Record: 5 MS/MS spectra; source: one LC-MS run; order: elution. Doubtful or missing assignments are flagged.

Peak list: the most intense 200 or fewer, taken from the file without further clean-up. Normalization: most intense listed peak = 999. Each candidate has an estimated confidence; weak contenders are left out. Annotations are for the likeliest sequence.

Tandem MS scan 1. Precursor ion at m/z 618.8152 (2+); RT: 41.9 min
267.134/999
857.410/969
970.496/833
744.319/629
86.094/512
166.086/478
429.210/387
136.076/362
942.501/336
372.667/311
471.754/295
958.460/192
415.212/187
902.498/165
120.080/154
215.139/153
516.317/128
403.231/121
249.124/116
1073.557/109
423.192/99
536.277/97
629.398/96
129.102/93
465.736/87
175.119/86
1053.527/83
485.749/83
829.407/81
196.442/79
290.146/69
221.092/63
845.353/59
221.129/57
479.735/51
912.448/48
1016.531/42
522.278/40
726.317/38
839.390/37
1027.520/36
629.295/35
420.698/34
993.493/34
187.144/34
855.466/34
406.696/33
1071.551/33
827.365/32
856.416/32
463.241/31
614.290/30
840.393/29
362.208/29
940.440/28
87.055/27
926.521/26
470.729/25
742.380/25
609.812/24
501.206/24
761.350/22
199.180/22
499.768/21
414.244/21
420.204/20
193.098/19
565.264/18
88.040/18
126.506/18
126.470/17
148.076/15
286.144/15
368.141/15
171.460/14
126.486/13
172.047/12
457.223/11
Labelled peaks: imm(N) = 87.055, imm(D) = 88.040, imm(Y) = 136.076, y1 = 175.119, a2 = 193.098, b2 = 221.092, y2 = 290.146, y3 = 403.231, y9-H2O^2 = 499.768, y4 = 516.317, prec-H2O^2 = 609.812, y5 = 629.398, y8 = 902.498, y9 = 1016.531, y10 = 1073.557
Putative IDs:
#1 YGNGTDLIIDR (95%)
Monoisotopic mass: 1235.6146 Da | Species: Sordaria macrospora | Measured neutral mass: 1235.616 Da | Stretches of unproven order: G4-D6

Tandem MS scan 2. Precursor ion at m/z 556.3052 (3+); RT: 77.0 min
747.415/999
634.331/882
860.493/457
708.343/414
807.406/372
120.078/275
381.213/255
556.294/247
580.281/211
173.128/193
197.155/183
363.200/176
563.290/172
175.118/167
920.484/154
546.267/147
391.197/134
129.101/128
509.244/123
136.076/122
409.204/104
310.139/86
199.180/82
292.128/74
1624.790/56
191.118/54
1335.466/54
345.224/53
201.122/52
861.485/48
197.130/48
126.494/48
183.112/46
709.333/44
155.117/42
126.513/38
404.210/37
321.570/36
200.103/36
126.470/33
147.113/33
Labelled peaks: y1 = 175.118, internal AQ = 200.103, y3 = 345.224, b8^2 = 404.210, b5 = 509.244, y4-NH3 = 546.267, y4 = 563.290, b6 = 580.281, y5 = 634.331, b7 = 708.343, y6 = 747.415, b8 = 807.406, y7 = 860.493, b9 = 920.484
Putative IDs:
#1 SGHNLAQVLLAW[Dioxidation]GLR (90%)
Monoisotopic mass: 1665.8951 Da | Species: Sordaria macrospora | Measured neutral mass: 1665.894 Da | Stretches of unproven order: S1-L5, G13-L14

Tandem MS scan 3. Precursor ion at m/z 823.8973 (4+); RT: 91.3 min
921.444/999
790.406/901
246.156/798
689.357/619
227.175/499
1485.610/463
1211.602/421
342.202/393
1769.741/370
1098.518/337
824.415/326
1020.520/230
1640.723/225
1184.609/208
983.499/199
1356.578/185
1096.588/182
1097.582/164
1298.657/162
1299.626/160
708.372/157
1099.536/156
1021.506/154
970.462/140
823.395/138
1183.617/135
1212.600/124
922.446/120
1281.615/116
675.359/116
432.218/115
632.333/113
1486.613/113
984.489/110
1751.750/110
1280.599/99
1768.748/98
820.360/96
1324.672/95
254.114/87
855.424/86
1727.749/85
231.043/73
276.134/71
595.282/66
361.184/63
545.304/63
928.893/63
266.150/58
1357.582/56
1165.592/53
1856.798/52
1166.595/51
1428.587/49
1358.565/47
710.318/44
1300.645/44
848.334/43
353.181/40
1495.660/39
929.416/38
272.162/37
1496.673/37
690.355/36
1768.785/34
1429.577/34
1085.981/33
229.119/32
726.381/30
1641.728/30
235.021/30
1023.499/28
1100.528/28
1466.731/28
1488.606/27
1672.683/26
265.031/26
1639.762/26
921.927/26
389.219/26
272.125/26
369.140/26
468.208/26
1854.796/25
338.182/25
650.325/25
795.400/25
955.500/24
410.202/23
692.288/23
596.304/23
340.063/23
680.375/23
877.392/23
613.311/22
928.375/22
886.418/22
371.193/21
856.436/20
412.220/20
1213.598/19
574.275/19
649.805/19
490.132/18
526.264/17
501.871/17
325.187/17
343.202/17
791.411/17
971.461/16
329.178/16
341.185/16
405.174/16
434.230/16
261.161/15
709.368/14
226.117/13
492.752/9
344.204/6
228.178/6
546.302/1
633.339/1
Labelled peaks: b2 = 227.175, b2 M+1 = 228.178, internal ID = 229.119, y2 = 246.156, internal PSS-H2O = 254.114, internal IF = 261.161, internal PSS = 272.125, internal SIA = 272.162, internal FQ = 276.134, internal QIS = 329.178, internal SHI = 338.182, b3 = 342.202, y3 = 361.184, internal PSSV = 371.193, internal IFQ = 389.219, y4 = 432.218, y5 = 545.304, y5 M+1 = 546.302, internal PSSVSH = 595.282, b6 = 613.311, y6 = 632.333, y6 M+1 = 633.339, y7 = 689.357, y7 M+1 = 690.355, y8 = 790.406, y8 M+1 = 791.411, y9 = 921.444, y9 M+1 = 922.446, y10 = 1020.520, b12 = 1324.672, y11 = 1428.587, y12 = 1485.610, y12 M+1 = 1486.613, y15-NH3 = 1751.750, y15 = 1768.748
Putative IDs:
#1 LIDPSSVSHIFQISPSVGC[Glutathione]VMTGSIADAR (90%)
Monoisotopic mass: 3291.5574 Da | Species: Sordaria macrospora | Measured neutral mass: 3291.560 Da | Stretches of unproven order: P4-S6, V7-Q12, I13-S14, P15-V17, A28-R29

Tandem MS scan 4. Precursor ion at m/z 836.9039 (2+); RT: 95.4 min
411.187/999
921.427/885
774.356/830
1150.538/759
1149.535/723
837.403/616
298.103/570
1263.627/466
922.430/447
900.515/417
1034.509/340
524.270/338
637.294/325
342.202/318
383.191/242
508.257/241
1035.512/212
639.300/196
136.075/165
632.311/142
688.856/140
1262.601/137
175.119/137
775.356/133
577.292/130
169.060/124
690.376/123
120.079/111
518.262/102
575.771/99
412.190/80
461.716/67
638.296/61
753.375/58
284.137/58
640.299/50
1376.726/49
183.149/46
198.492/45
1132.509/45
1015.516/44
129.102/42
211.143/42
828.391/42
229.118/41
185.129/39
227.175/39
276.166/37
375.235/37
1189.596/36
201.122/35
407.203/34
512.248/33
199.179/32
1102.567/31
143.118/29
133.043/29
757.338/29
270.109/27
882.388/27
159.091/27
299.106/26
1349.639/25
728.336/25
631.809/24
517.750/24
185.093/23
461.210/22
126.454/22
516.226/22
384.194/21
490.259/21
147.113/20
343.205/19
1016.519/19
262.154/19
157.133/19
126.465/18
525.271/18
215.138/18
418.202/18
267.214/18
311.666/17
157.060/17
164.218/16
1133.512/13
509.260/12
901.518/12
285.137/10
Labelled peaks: imm(F) = 120.079, b2 = 169.060, y1 = 175.119, internal LL-CO = 199.179, internal LD-CO = 201.122, internal LL = 227.175, internal LD = 229.118, a3 = 270.109, y2 = 276.166, b3 = 298.103, b3 M+1 = 299.106, internal LLD = 342.202, internal LLD M+1 = 343.205, a4 = 383.191, a4 M+1 = 384.194, y3 = 407.203, b4 = 411.187, b4 M+1 = 412.190, y7^2 = 461.210, y4 = 508.257, y4 M+1 = 509.260, y8^2 = 517.750, b5 = 524.270, b5 M+1 = 525.271, y10^2 = 631.809, y5 = 637.294, y5 M+1 = 638.296, b6 = 639.300, b6 M+1 = 640.299, y6-NH3 = 757.338, y6 = 774.356, y6 M+1 = 775.356, prec-NH3^2 = 828.391, y7 = 921.427, y7 M+1 = 922.430, y8 = 1034.509, y8 M+1 = 1035.512, y9-NH3 = 1132.509, y9-NH3 M+1 = 1133.512, y9 = 1149.535, y9 M+1 = 1150.538, y10 = 1262.601
Putative IDs:
#1 AN[Ammonia-loss]ELLDIFHETMTR (75%)
Measured neutral mass: 1671.793 Da

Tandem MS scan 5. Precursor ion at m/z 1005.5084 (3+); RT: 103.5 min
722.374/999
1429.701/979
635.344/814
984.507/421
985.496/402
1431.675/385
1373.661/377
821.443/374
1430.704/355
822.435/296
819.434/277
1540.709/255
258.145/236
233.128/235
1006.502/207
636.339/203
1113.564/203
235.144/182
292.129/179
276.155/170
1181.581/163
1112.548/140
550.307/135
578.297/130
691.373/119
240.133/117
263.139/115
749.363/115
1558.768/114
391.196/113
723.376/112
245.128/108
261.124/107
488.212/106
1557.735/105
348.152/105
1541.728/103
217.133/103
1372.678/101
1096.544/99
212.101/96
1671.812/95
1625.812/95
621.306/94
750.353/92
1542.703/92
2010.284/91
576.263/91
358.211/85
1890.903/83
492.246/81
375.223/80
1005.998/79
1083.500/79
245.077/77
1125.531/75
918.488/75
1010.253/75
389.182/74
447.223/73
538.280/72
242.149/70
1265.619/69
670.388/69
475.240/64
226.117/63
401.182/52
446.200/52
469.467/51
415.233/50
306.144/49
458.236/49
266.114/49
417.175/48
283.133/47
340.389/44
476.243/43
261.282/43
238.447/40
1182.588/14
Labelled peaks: internal GAP = 226.117, internal PY-CO = 233.128, a2 = 235.144, internal LQ = 242.149, b2-H2O = 245.128, y2-H2O = 258.145, internal PY = 261.124, b2 = 263.139, y2 = 276.155, internal YQ = 292.129, internal TFG = 306.144, internal SPY = 348.152, internal PFL = 358.211, y3 = 375.223, internal PYQ = 389.182, b3 = 391.196, internal PFLG = 415.233, internal QGPY = 446.200, internal YVSP = 447.223, b4 = 492.246, y4 = 538.280, internal PFLGY = 578.297, b5-H2O = 621.306, y5 = 635.344, y6 = 722.374, y6 M+1 = 723.376, b7-H2O = 749.363, b7-NH3 = 750.353, y7 = 821.443, y8 = 984.507, y9 = 1112.548, b11 = 1181.581, b11 M+1 = 1182.588, y11 = 1372.678, y12 = 1429.701, y12 M+1 = 1430.704, y13-NH3 = 1540.709, y13 = 1557.735, b15-NH3 = 1625.812, y16 = 1890.903
Putative IDs:
#1 VYQTFGAPFLGYLQGPYQYVSPYVQ[Deamidated]K (99%)
Monoisotopic mass: 3013.4902 Da | Species: Sordaria macrospora | Measured neutral mass: 3013.503 Da | Stretches of unproven order: V1-Y2, F5-L10, Y12-L13, P16-Y17, Q25-K26

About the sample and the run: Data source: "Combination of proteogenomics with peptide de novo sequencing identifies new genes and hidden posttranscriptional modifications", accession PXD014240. Source organism: Sordaria macrospora. Sample details: strain: R19027 (wild type); genotype: wild type; genome: PRJNA391581; material: mycelium; time: 7 days; medium: BMM liquid medium; method: trypsin digestion, pH 8. Enzyme used for proteolysis: trypsin.